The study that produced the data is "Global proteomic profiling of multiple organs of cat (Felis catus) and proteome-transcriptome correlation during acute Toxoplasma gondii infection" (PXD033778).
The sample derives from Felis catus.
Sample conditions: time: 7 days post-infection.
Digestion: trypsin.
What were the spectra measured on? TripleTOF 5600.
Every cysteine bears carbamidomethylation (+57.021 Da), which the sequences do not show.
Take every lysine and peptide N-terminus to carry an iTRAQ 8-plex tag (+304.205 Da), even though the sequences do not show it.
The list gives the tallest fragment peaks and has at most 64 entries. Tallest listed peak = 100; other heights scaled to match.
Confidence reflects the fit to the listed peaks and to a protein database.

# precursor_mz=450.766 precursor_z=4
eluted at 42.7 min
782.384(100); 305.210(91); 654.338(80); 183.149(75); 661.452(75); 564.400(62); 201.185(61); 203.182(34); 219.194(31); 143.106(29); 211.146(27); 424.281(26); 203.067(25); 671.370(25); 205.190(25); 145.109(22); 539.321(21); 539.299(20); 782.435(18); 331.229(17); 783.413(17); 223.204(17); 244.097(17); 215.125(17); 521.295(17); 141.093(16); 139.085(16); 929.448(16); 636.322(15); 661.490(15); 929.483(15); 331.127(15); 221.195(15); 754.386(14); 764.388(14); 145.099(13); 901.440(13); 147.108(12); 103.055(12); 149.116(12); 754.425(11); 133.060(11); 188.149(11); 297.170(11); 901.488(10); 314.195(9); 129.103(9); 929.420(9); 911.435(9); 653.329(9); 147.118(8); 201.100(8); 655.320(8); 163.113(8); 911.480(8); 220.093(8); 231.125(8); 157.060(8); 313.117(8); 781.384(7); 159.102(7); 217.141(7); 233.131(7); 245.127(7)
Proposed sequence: FSDQFPLPLK
Posterior probability: 99%
Other contenders: none close
Formula: C72[13C]14H134N18[15N]2O21 | Calculated monoisotopic mass: 1799.0443 Da | Intensity explained: 39% | Backbone bonds with an ion: 6 of 9 | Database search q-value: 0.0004
Annotated peaks:
782.384	b4
305.210	cleaved tag
654.338	b3
661.452	y3
564.400	y2
424.281	a1
539.321	b2
331.229	y3++
521.295	b2-H2O
636.322	b3-H2O
929.483	b5
764.388	b4-H2O